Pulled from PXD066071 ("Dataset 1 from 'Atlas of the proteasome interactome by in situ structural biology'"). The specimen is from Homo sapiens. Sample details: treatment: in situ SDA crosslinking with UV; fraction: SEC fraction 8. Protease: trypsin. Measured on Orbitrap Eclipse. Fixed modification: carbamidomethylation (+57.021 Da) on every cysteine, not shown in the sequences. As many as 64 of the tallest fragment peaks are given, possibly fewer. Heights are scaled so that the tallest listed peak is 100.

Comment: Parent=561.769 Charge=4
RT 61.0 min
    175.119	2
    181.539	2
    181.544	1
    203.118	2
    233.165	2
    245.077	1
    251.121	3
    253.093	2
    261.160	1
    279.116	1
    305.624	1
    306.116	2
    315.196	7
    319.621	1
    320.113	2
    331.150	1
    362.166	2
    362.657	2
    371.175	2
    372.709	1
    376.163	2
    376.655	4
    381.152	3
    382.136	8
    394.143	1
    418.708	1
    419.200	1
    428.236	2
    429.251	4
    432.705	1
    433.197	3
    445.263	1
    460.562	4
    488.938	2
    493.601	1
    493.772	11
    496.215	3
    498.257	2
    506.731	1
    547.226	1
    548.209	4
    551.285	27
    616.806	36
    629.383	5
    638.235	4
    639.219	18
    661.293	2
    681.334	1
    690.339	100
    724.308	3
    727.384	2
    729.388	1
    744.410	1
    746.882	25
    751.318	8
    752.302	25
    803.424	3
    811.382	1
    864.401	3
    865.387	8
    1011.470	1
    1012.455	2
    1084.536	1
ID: DHQ[+0.9840]PCIIFMDEIDAIGGRR
Chance of being right: 98%
Modifications: deamidation on Q3
Theoretical neutral mass: 2243.0463 Da
Bond coverage: 13 of 18
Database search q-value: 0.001
Protein match: 26S proteasome regulatory subunit 10B (PSMC6, P62333)
Taxon: Homo sapiens
Identified fragments: y1 +R = 175.119, y4 +GGR = 445.263, y6 +AI = 629.383, y6++ = 315.196, y7 +D = 744.410, y7++ = 372.709, y8++ +I = 429.251, y9++ +E = 493.772, y10++ +D = 551.285, y11++ +M = 616.806, y12++ +F = 690.339, y12+++ = 460.562, y13++ +I = 746.882, y13+++ = 498.257, y14++ +I = 803.424, b2 +DH = 253.093, b3 +Q[+0.9840] = 382.136, b5 +PC = 639.219, b5++ = 320.113, b6 +I = 752.302, b6++ = 376.655, b7 +I = 865.387, b7++ = 433.197, b8 +F = 1012.455, b8++ = 506.731, y4-NH3 = 428.236, y7-NH3 = 727.384, y10-NH3 = 1084.536, y12-H2O++ = 681.334, a6 = 724.308, internal IF-CO = 233.165, internal DE = 245.077, internal FM-CO = 251.121, internal IF = 261.160, internal FM = 279.116, internal PCI = 371.175, internal FMD = 394.143